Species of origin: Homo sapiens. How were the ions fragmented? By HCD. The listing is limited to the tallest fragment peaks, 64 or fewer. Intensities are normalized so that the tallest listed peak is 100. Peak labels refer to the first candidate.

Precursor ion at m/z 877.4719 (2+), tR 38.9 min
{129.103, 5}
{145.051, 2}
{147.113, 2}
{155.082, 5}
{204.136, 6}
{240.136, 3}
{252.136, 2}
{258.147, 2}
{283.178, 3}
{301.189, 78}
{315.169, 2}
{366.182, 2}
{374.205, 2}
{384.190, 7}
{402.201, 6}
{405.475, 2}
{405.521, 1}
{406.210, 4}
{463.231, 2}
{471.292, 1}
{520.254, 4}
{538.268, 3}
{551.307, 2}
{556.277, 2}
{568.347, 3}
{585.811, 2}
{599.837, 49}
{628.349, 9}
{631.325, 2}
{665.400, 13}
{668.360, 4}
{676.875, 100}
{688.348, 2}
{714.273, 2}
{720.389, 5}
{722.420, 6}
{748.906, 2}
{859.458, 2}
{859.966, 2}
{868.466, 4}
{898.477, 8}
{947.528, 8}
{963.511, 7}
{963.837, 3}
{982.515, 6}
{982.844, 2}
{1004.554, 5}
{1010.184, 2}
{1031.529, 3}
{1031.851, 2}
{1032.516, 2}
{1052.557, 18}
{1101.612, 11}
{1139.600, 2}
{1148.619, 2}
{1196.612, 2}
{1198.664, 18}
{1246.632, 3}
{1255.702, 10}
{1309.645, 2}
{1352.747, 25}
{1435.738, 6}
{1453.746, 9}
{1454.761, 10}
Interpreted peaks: 676.875 (y15++), 301.189 (y3+), 599.837 (y13++), 1352.747 (y15+), 1198.664 (y13+), 665.400 (y7+), 1101.612 (y12+), 1454.761 (b17+ iso1), 1255.702 (y14+), 628.349 (y14++), 1453.746 (b17+), 947.528 (y10+), 384.190 (b5-H2O+), 722.420 (y8+), 1435.738 (b17-H2O+), 402.201 (b5+), 204.136 (y2+), 1004.554 (y11+), 155.082 (internal PG), 720.389 (y16++), 129.103 (y1-H2O+), 406.210 (internal PGPPG), 868.466 (parent-H2O++), 668.360 (y15-NH3++), 240.136 (b3-H2O+), 568.347 (y6+), 538.268 (b7-H2O+), 283.178 (y3-H2O+), 147.113 (y1+), 748.906 (y17++), 315.169 (b4+), 1032.516 (b12+), 556.277 (b7+), 258.147 (b3+), 374.205 (a5+), 551.307 (y12++), 252.136 (internal PGP), 471.292 (y5+)
Shortlist:
  GSLGSPGPPGPQGPPGLPGK	confident, 99%
Mods: none | Monoisotopic mass: 1752.9159 Da | Matched intensity: 83% | Backbone bonds with an ion: 15 of 19 | Taxon: Homo sapiens | Precursor neutral mass: 1752.929 Da | Order not shown by the fragments: G1-L3, P11-Q12, G16-L17